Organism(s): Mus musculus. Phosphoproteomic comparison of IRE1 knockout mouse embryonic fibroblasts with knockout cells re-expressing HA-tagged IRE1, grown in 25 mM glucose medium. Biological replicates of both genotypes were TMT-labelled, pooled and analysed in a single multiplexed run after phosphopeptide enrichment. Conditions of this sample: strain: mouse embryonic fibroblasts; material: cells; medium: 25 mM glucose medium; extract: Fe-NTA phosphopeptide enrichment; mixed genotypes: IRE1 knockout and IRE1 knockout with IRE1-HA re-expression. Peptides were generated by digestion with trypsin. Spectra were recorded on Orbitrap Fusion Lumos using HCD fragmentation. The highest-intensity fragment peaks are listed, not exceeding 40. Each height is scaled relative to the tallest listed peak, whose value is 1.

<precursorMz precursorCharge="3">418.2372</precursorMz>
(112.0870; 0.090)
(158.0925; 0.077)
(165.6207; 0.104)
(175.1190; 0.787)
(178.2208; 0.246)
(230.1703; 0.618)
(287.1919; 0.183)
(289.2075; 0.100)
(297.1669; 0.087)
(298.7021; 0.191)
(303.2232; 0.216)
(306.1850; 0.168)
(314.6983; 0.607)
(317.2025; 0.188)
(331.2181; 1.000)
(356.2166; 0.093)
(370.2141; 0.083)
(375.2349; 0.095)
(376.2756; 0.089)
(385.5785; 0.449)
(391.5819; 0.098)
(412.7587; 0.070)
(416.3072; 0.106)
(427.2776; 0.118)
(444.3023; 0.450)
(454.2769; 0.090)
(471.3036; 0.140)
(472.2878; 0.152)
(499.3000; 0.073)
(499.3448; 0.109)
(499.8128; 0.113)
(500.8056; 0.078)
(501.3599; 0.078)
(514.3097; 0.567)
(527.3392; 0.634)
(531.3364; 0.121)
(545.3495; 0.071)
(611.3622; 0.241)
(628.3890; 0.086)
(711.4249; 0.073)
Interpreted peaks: immonium R-NH3 = 112.0870, y(1)-NH3 = 158.0925, y(1) = 175.1190, tag ion = 230.1703, a(1) = 303.2232, y(5)-NH3^2+ = 306.1850, y(5)^2+ = 314.6983, b(1) = 331.2181, y(6)-H3PO4^2+ = 356.2166, prec-H3PO4^3+ = 385.5785, y(7)-H3PO4^2+ = 412.7587, a(2) = 416.3072, y(3)-NH3 = 427.2776, b(2) = 444.3023, int PSLR = 454.2769, y(4)-NH3 = 514.3097, b(3)-H3PO4 = 527.3392, y(4) = 531.3364, y(5)-NH3 = 611.3622, y(5) = 628.3890, b(5)-H3PO4 = 711.4249
Call: [TMT6plex]-TLT[Phospho]PSLRR - 0.95
Calculated monoisotopic mass: 1251.6903 Da
Share of listed intensity explained: 75%
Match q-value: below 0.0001
Source protein: Zinc finger CCCH domain-containing protein 13 (Zc3h13, E9Q784)